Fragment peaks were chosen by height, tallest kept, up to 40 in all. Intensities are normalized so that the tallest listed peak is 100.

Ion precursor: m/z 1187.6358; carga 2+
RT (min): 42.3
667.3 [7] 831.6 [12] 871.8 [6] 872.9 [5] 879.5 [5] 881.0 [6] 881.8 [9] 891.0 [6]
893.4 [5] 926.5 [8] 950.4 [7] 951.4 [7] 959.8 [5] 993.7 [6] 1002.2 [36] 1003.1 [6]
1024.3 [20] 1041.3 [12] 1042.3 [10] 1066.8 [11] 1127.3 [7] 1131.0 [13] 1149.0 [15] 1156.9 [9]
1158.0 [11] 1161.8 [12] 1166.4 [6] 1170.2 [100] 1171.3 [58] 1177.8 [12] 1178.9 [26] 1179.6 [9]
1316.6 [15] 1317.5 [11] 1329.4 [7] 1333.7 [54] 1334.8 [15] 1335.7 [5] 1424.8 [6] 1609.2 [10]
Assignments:
mz,ion
879.5,y7
950.4,y8 +A
1177.8,y10 +NI
1333.7,y11 +R
667.3,y11++
881.0,y15++
1002.2,y17++ +LE
1066.8,y18++ +E
1131.0,y19++ +K
926.5,b8
1424.8,b12
1316.6,y11-NH3
1024.3,b9-NH3
1179.6,b10-H2O
1041.3,b9 or b18-H2O++
1178.9,precursor-H2O++
1317.5,y11-NH3 iso1
1334.8,y11 iso1
Putative IDs: {"NKELEIAQDRNIAIQSQFTR": "near certain, 99%"}
Elemental formula: C101H168N32O34
Calculated mass: 2373.2401 Da
Backbone bonds with an ion: 9 of 19
Source protein: Nucleoprotein TPR (TPR, P12270)
Location: 96-115
Residues the ladder does not order: L4-E5, I6-Q8, N11-I12, I14-R20

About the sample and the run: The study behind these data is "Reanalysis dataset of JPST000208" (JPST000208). The biological material was derived from Homo sapiens. Sample conditions: material: cultured cells; health: colorectal cancer; mixed cell lines: SW480 (non-metastatic) and SW620 (metastatic). Protease for the digest: trypsin. Instrument | LTQ Orbitrap Velos. Fragment masses are of low resolution, good to about 0.5 m/z.